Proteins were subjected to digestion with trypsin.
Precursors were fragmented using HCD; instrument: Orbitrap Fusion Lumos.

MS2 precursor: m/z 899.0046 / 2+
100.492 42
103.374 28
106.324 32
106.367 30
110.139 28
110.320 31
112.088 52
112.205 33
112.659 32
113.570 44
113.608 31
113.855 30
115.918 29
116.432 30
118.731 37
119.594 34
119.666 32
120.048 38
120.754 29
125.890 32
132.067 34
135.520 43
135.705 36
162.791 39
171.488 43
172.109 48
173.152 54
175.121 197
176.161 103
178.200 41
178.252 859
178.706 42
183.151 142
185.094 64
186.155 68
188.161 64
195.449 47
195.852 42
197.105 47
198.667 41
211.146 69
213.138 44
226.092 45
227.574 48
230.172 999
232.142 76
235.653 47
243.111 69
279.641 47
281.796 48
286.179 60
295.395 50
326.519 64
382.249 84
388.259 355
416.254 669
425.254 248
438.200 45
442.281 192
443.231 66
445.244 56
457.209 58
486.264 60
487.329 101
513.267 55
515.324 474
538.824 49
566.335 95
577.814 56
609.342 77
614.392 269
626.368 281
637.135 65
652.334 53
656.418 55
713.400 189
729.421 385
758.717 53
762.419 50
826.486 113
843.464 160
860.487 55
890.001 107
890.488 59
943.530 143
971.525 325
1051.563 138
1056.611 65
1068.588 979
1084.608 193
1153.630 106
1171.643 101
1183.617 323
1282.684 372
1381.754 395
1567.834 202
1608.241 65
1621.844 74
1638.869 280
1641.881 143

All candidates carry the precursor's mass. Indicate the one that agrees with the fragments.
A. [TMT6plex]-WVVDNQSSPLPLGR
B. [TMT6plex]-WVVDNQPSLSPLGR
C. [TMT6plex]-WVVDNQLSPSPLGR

Final answer: C, [TMT6plex]-WVVDNQLSPSPLGR.

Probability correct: 99%
Interpreted peaks: 112.09 -> imm(R-NH3) | 175.12 -> y1 | 183.15 -> int PL-CO | 185.09 -> int SP | 211.15 -> int PL | 230.17 -> whole tag | 232.14 -> y2 | 243.11 -> int NQ | 388.26 -> a1 | 416.25 -> b1 | 425.25 -> y4-NH3 | 442.28 -> y4 | 443.23 -> int NQLS | 457.21 -> int VDNQ | 487.33 -> a2 | 515.32 -> b2 | 609.34 -> y6-NH3 | 614.39 -> b3 | 626.37 -> y6 | 713.40 -> y7 | 729.42 -> b4 | 826.49 -> y8 | 843.46 -> b5 | 890.00 -> precursor-H2O 2+ | 890.49 -> precursor-NH3 2+ | 943.53 -> a6 | 971.53 -> b6 | 1051.56 -> y10-NH3 | 1056.61 -> a7 | 1068.59 -> y10 | 1084.61 -> b7 | 1153.63 -> b8-H2O | 1171.64 -> b8 | 1183.62 -> y11 | 1282.68 -> y12 | 1381.75 -> y13